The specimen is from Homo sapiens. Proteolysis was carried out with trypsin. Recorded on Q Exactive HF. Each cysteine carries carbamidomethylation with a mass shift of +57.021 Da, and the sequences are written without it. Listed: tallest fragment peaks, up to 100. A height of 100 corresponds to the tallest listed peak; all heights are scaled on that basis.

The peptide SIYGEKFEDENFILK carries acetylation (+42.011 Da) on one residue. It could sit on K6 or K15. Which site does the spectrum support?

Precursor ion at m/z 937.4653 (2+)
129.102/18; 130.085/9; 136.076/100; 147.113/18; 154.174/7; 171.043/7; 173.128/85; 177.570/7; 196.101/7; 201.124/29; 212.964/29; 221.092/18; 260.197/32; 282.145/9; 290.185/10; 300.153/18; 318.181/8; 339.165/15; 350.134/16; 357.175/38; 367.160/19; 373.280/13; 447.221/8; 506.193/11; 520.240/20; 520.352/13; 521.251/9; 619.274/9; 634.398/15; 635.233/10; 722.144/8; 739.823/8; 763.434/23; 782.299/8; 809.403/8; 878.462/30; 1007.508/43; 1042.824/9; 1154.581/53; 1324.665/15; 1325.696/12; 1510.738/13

The modified residue is K6: SIYGEK[+42.0106]FEDENFILK. Putting the modification on K6 matches y2 at 260.197, y8 at 1007.508 and y9 at 1154.581; putting it on K15 does not.

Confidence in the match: 0.99
Annotation:
y1: 147.11
y2: 260.20
y3: 373.28
y4: 520.35
y5: 634.40
y6: 763.43
y7: 878.46
y8: 1007.51
y9: 1154.58
y10: 1324.67
y12: 1510.74
b2: 201.12
y1-H2O: 129.10
y1-NH3: 130.09
a2: 173.13
int YG: 221.09
int EK[+42.0106]-H2O: 282.15
int K[+42.0106]F-CO: 290.19
int EK[+42.0106]: 300.15
int K[+42.0106]F: 318.18
int GEK[+42.0106]-H2O: 339.17
int YGE: 350.13
int GEK[+42.0106]: 357.18
int EK[+42.0106]F: 447.22
int YGEK[+42.0106]: 520.24
immonium Y: 136.08